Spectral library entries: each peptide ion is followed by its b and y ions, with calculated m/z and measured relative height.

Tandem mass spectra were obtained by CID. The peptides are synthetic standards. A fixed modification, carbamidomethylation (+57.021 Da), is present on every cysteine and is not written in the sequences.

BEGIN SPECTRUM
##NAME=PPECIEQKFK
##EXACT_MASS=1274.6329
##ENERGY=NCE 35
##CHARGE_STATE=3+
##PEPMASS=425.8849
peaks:
589.7974   100 (y(9)++)
484.1860   13 (b(4))
597.2701   12 (b(5))
550.3348   11 (y(4))
726.3127   9 (b(6))
679.3774   8 (y(5))
275.6710   8 (y(4)++)
294.1812   5 (y(2))
565.2710   5 (b(9)++)
541.2710   4 (y(8)++)
476.7497   3 (y(7)++)
147.1128   2 (y(1))
854.3713   2 (b(7))
324.1554   2 (b(3))
952.4921   1 (y(7))
396.7343   1 (y(6)++)
982.4662   1 (b(8))
340.1923   1 (y(5)++)
792.4614   1 (y(6))
195.1128   1 (b(2))
491.7368   1 (b(8)++)
211.6417   1 (y(3)++)
1081.5347   1 (y(8))
END SPECTRUM

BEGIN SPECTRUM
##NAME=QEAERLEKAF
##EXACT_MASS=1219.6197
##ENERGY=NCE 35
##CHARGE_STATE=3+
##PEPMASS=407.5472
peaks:
482.2665   100 (y(8)++)
382.2267   71 (y(6)++)
446.7480   47 (y(7)++)
528.2776   29 (b(9)++)
166.0863   22 (y(1))
494.2609   14 (y(4))
329.1456   12 (b(3))
365.2183   8 (y(3))
546.7878   7 (y(9)++)
607.3450   6 (y(5))
458.1881   5 (b(4))
304.1761   5 (y(5)++)
237.1234   4 (y(2))
258.1085   4 (b(2))
364.1903   3 (b(6)++)
247.6341   2 (y(4)++)
307.6483   2 (b(5)++)
727.3734   1 (b(6))
614.2892   1 (b(5))
183.1128   1 (y(3)++)
856.4159   1 (b(7))
END SPECTRUM

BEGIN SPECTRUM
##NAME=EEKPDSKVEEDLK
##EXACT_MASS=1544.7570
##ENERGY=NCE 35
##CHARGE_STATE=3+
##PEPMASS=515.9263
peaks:
474.2558   100 (y(8)++)
260.1969   66 (y(2))
643.7910   48 (b(11)++)
644.3432   48 (y(11)++)
599.2672   23 (b(5))
504.2664   12 (y(4))
580.2957   11 (y(10)++)
732.3774   7 (y(6))
633.3090   5 (y(5))
366.6924   4 (y(6)++)
700.3330   2 (b(12)++)
375.2238   1 (y(3))
814.3941   1 (b(7))
147.1128   1 (y(1))
484.2402   1 (b(4))
259.0925   1 (b(2))
586.2775   1 (b(10)++)
457.2349   1 (b(8)++)
387.1874   1 (b(3))
531.7693   1 (y(9)++)
430.7398   1 (y(7)++)
686.2991   1 (b(6))
708.8644   1 (y(12)++)
407.7007   1 (b(7)++)
913.4625   1 (b(8))
317.1581   1 (y(5)++)
947.5044   1 (y(8))
860.4724   1 (y(7))
343.6532   1 (b(6)++)
300.1372   1 (b(5)++)
1062.5314   1 (y(9))
252.6368   1 (y(4)++)
END SPECTRUM

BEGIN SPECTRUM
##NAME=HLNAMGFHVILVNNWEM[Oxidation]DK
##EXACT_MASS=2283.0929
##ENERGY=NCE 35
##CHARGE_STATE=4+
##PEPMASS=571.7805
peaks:
723.8874   100 (b(13)++)
724.2971   100 (y(5))
780.9088   100 (b(14)++)
538.2177   94 (y(4))
666.8659   85 (b(12)++)
554.2766   75 (y(13)+++)
617.3317   74 (b(11)++)
560.7897   56 (b(10)++)
520.9417   43 (b(14)+++)
757.3770   26 (y(12)++)
505.2538   26 (y(12)+++)
476.6951   23 (y(7)++)
419.6736   21 (y(6)++)
454.7134   21 (b(8)++)
582.7713   19 (y(9)++)
582.9681   19 (b(15)+++)
444.9130   17 (b(12)+++)
362.6522   17 (y(5)++)
409.1751   17 (y(3))
504.2476   14 (b(9)++)
678.6572   13 (y(17)+++)
838.3400   13 (y(6))
713.3364   11 (b(18)+++)
716.3519   11 (y(18)+++)
526.2293   9 (y(8)++)
771.3607   8 (b(7))
640.6429   7 (y(16)+++)
251.1503   7 (b(2))
284.1390   7 (b(5)++)
262.1397   7 (y(2))
639.3134   7 (y(10)++)
312.6497   7 (b(6)++)
625.9823   6 (b(16)+++)
436.2303   6 (b(4))
952.3829   6 (y(7))
873.9485   6 (b(15)++)
624.2922   5 (b(6))
688.8476   5 (y(11)++)
183.1002   4 (b(3)++)
365.1932   4 (b(3))
386.1840   4 (b(7)++)
938.4698   4 (b(16)++)
616.9639   3 (y(15)+++)
374.1955   3 (b(10)+++)
960.4608   2 (y(16)++)
1011.9875   2 (b(17)++)
830.9113   2 (y(13)++)
859.4219   1 (y(14)++)
1017.4822   1 (y(17)++)
303.4780   1 (b(8)+++)
1233.6561   1 (b(11))
218.6188   1 (b(4)++)
1332.7245   1 (b(12))
1007.4880   1 (b(9))
1074.0243   1 (y(18)++)
908.4196   1 (b(8))
1120.5720   1 (b(10))
1164.5354   1 (y(9))
END SPECTRUM

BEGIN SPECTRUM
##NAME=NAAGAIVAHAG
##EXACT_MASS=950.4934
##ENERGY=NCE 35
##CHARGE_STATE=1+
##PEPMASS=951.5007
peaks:
876.4686   100 (b(10))
805.4315   58 (b(9))
766.4206   9 (y(9))
454.2408   7 (y(5))
668.3726   6 (b(8))
597.3355   5 (b(7))
695.3835   5 (y(8))
355.1725   3 (y(4))
498.2671   3 (b(6))
837.4577   2 (y(10))
567.3250   2 (y(6))
284.1353   2 (y(3))
385.1830   1 (b(5))
638.3621   1 (y(7))
314.1459   1 (b(4))
END SPECTRUM

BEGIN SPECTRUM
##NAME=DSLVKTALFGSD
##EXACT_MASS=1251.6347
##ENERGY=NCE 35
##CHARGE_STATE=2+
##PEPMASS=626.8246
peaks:
828.4825   100 (b(8))
975.5510   82 (b(9))
838.4305   78 (y(8))
425.1667   58 (y(4))
560.3058   50 (b(11)++)
538.2507   49 (y(5))
609.2878   41 (y(6))
415.2187   41 (b(4))
937.4989   37 (y(9))
715.3985   29 (b(7))
710.3356   25 (y(7))
278.0983   23 (y(3))
316.1503   22 (b(3))
525.7951   19 (y(10)++)
1032.5724   18 (b(10))
569.3112   10 (y(11)++)
221.0768   9 (y(2))
543.3137   9 (b(5))
516.7899   8 (b(10)++)
644.3614   7 (b(6))
488.2791   5 (b(9)++)
1050.5830   4 (y(10))
203.0663   4 (b(2))
1119.6045   2 (b(11))
469.2531   1 (y(9)++)
419.7189   1 (y(8)++)
358.2029   1 (b(7)++)
END SPECTRUM

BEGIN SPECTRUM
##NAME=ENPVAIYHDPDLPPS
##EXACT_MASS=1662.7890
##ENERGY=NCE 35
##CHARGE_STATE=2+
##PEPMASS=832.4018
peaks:
1364.6481   100 (b(12))
300.1554   39 (y(3))
1040.4684   21 (y(9))
731.3541   14 (b(13)++)
710.8590   10 (y(13)++)
779.8804   8 (b(14)++)
624.3351   7 (b(6))
625.3192   5 (y(6))
1153.5524   5 (y(10))
1039.4844   4 (b(9))
1224.5895   4 (y(11))
877.4050   4 (y(8))
682.8277   4 (b(12)++)
1251.5641   4 (b(11))
787.3985   3 (b(7))
924.4574   2 (b(8))
740.3461   2 (y(7))
511.2511   2 (b(5))
413.2395   2 (y(4))
440.2140   1 (b(4))
626.2856   1 (b(11)++)
341.1456   1 (b(3))
1461.7009   1 (b(13))
1420.7107   1 (y(13))
1323.6580   1 (y(12))
528.2664   1 (y(5))
662.3326   1 (y(12)++)
1136.5371   1 (b(10))
439.2061   1 (y(8)++)
577.2798   1 (y(10)++)
244.0928   1 (b(2))
520.2458   1 (b(9)++)
462.7323   1 (b(8)++)
END SPECTRUM

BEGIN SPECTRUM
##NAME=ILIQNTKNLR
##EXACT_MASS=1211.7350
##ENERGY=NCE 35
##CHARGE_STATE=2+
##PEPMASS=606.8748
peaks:
493.7907   100 (y(8)++)
873.4901   45 (y(7))
745.4315   43 (y(6))
550.3328   32 (y(9)++)
986.5742   30 (y(8))
227.1754   18 (b(2))
631.3886   16 (y(5))
402.2459   15 (y(3))
530.3409   11 (y(4))
437.2487   11 (y(7)++)
1038.6306   5 (b(9))
288.2030   5 (y(2))
340.2595   5 (b(3))
468.3181   4 (b(4))
582.3610   4 (b(5))
925.5466   3 (b(8))
175.1190   2 (y(1))
683.4086   2 (b(6))
811.5036   2 (b(7))
463.2769   2 (b(8)++)
519.8190   1 (b(9)++)
1099.6582   1 (y(9))
373.2194   1 (y(6)++)
406.2554   1 (b(7)++)
316.1979   1 (y(5)++)
END SPECTRUM